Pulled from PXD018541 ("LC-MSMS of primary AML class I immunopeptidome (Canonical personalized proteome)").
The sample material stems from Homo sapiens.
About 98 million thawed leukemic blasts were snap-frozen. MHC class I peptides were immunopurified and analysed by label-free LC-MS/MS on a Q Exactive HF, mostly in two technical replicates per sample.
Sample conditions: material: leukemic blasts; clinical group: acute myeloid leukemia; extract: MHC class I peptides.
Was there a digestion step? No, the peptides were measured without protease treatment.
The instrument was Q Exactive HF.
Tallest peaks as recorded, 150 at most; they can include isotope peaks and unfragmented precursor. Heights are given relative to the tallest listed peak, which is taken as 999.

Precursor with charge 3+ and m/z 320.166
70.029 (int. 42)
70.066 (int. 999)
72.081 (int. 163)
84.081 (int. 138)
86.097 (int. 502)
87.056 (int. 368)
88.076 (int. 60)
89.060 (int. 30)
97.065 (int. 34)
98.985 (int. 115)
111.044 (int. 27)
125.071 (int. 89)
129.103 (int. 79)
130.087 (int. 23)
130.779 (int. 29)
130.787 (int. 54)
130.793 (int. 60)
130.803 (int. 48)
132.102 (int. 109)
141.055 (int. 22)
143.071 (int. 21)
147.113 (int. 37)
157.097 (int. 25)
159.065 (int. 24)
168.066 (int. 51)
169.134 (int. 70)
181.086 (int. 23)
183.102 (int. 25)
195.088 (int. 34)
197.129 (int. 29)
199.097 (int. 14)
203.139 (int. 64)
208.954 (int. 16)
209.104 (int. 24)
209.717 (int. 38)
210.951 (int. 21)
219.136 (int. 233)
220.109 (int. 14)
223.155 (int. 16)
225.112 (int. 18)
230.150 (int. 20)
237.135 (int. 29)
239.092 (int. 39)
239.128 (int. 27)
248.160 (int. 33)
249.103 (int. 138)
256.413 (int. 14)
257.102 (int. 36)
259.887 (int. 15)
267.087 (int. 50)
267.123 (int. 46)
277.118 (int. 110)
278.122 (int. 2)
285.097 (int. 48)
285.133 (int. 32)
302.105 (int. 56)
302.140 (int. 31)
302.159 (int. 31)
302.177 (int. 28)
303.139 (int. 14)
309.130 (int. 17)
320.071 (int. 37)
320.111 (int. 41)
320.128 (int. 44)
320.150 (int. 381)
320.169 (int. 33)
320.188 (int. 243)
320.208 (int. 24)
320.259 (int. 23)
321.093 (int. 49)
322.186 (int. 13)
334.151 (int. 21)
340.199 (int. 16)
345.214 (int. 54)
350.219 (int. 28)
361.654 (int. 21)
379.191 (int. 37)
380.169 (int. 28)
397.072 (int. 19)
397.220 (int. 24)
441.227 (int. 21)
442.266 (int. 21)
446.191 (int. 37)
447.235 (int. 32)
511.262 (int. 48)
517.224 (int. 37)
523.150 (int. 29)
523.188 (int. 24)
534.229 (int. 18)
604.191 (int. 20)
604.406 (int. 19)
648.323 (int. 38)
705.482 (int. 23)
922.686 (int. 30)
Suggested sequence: NPVHNGHAL
Conf.: 99%
PTMs: none
Intensity explained: 43%
Bonds covered: 6 of 8
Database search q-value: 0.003
Precursor neutral mass: 957.476 Da
Labelled peaks:
132.102	y1
203.139	y2
340.199	y3
397.220	y4
511.262	y5
648.323	y6
322.186	y3-H2O
87.056	a1
320.169	precursor³⁺
169.134	int. PV-CO
195.088	int. GH
197.129	int. PV
209.104	int. HA
237.135	int. VH
309.130	int. HNG
380.169	int. NGHA
446.191	int. HNGH
70.066	P immonium
72.081	V immonium
86.097	L/I immonium